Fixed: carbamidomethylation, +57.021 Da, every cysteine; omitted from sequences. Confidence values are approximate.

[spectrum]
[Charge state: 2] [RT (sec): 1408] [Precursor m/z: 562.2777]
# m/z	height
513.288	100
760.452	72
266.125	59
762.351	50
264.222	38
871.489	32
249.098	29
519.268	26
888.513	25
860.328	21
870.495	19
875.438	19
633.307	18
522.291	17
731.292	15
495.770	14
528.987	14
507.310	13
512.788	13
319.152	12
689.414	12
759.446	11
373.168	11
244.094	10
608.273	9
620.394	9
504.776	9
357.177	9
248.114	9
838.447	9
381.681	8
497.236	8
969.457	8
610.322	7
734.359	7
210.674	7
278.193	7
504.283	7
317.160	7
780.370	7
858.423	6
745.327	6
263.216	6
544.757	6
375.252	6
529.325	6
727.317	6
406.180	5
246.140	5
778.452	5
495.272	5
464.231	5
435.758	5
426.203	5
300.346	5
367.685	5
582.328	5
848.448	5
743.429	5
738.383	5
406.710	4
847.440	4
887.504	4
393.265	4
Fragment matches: 264.222 y2 +LK(+4.03); 393.265 y3 +E; 507.310 y4 +N; 620.394 y5 +I; 858.423 y7 +AS(+79.97); 266.125 b2 +HQ; 731.292 b6; 860.328 b7 +E; 375.252 y3-H2O; 689.414 y6-H3PO4; 760.452 y7-H3PO4; 888.513 y8-H3PO4; 969.457 y8-NH3; 248.114 b2-H2O; 249.098 b2-NH3; 319.152 b3-H2O; 406.180 b4-H3PO4; 519.268 b5-H3PO4; 633.307 b6-H3PO4; 317.160 b6-H3PO4 2+; 762.351 b7-H3PO4; 381.681 b7-H3PO4 2+; 875.438 b8-H3PO4; 513.288 precursor-H3PO4 2+; 244.094 NE internal; 357.177 INE internal
Peptide call: HQAS(+79.97)INELK(+4.03) 99%
Modifications: phosphorylation on S4 and a SILAC label on K9 | Mass error: +3.2 ppm | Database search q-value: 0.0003 | Stretches of unproven order: H1-Q2, A3-S4, L8-K9

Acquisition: The sample originates from Homo sapiens. The enzyme used for digestion was trypsin. The instrument in this experiment was Q Exactive HF-X; ions were fragmented by HCD.